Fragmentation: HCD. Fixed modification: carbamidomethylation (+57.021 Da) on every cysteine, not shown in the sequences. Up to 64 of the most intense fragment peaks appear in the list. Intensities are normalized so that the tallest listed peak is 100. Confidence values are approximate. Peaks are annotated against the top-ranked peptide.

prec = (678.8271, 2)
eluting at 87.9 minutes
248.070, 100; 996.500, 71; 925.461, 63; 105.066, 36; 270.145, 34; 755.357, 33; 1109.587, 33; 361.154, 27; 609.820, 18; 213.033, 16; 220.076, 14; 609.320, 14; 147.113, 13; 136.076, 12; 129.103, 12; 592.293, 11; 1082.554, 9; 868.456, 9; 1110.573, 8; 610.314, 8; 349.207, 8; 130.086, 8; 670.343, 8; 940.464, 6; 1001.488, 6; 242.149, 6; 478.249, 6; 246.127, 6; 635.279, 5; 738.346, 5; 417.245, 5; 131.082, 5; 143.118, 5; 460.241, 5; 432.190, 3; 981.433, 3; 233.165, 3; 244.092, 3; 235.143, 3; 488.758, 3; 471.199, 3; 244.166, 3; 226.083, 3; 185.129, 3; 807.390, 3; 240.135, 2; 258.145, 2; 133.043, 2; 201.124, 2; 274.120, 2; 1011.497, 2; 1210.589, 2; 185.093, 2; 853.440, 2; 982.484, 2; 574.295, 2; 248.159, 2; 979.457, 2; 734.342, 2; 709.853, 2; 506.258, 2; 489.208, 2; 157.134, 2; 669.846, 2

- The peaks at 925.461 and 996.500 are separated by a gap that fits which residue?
  Here the gap is 71.039, a match for alanine (A) with its residue mass of 71.037.

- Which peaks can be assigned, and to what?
  * 147.113 = y1
* 248.159 = y2
* 349.207 = y3
* 478.249 = y4
* 592.293 = y5
* 755.357 = y6
* 925.461 = y8
* 996.500 = y9
* 1109.587 = y10
* 248.070 = b2
* 361.154 = b3
* 432.190 = b4
* 489.208 = b5
* 129.103 = y1-H2O
* 130.086 = y1-NH3
* 460.241 = y4-H2O
* 471.199 = b5-H2O
* 220.076 = a2
* 157.134 = IA-CO internal
* 185.129 = IA internal
* 226.083 = NE-H2O internal
* 242.149 = IAG internal
* 244.092 = NE internal
* 246.127 = CI-CO internal
* 274.120 = CI internal
* 133.043 = immonium C(cam)
* 136.076 = immonium Y

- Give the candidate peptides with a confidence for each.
  1. SCIAGIYNETTK, probability 99%

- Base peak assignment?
  That's b2 at m/z 248.070, in other words the first 2 residues (SC), charge 1+.